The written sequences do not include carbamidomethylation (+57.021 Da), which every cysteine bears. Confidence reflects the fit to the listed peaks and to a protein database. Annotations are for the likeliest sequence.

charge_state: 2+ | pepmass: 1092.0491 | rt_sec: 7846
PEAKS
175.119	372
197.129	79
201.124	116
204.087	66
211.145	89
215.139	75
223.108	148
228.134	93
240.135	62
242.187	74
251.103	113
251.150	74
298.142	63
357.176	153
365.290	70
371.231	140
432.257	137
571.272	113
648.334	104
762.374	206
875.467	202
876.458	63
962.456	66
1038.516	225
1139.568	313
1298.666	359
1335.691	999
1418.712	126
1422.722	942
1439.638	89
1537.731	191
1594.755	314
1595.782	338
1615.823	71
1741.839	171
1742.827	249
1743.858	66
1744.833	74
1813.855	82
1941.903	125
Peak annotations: y1 at 175.119 | y4 at 432.257 | y6 at 648.334 | y7 at 762.374 | y8 at 875.467 | y9 at 1038.516 | y10 at 1139.568 | y12 at 1335.691 | y13 at 1422.722 | y15 at 1594.755 | y16 at 1741.839 | y18 at 1941.903 | b2 at 242.187 | b3 at 371.231 | y18-18^2 at 962.456 | internal PV at 197.129 | internal VT at 201.124 | internal LN at 228.134 | y16 isotope at 1742.827
ID: LKEAFGDSPVTYLNSELSGR
Confidence in the match: 99%
Chemical formula: C96H151N25O33
Monoisotopic mass: 2182.0906 Da
Precursor error: -3.2 ppm
Cleavages seen: 13 of 19
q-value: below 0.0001
Source protein: Lupus la ribonucleoprotein, putative (C4QIH2)
Protein positions: 310-329
Measured neutral mass: 2182.084 Da
Residues the ladder does not order: L1-K2, G6-D7, P9-V10, S15-E16, L17-G19

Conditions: Sample: Schistosoma mansoni. Sample conditions: material: male head; time: adult, 45 days after mouse infection; sex: male. Protease: trypsin.